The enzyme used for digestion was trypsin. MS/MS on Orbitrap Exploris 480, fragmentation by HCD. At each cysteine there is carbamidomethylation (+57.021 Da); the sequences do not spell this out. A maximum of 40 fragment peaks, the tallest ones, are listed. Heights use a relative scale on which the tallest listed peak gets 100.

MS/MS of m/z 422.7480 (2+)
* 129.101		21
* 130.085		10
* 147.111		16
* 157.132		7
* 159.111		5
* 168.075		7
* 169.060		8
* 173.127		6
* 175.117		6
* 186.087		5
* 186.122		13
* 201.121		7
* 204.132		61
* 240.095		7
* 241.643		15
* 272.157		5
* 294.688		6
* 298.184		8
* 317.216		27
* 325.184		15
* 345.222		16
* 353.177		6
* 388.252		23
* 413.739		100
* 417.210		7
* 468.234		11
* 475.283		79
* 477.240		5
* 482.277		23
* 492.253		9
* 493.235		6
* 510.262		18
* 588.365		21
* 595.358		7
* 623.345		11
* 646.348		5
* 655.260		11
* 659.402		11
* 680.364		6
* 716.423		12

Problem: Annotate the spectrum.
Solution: y1+ 147.111; y2+ 204.132; y3+ 317.216; y4+ 388.252; y5+ 475.283; y6+ 588.365; y6++ 294.688; y7+ 659.402; y8+ 716.423; b2+ 186.087; y1-H2O+ 129.101; y1-NH3+ 130.085; y2-H2O+ 186.122; b2-H2O+ 168.075; b2-NH3+ 169.060; b3-NH3+ 240.095; b4-NH3+ 353.177; b6-H2O+ 510.262; b7-H2O+ 623.345; b8-H2O+ 680.364; precursor-H2O++ 413.739; int LS-CO 173.127; int LS 201.121; int ALS 272.157

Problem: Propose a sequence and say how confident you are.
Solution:
1. QGALSALGK (99%)

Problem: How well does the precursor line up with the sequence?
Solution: Calculated m/z 422.7480 implies an error of 0.0 ppm.

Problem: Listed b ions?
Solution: b2.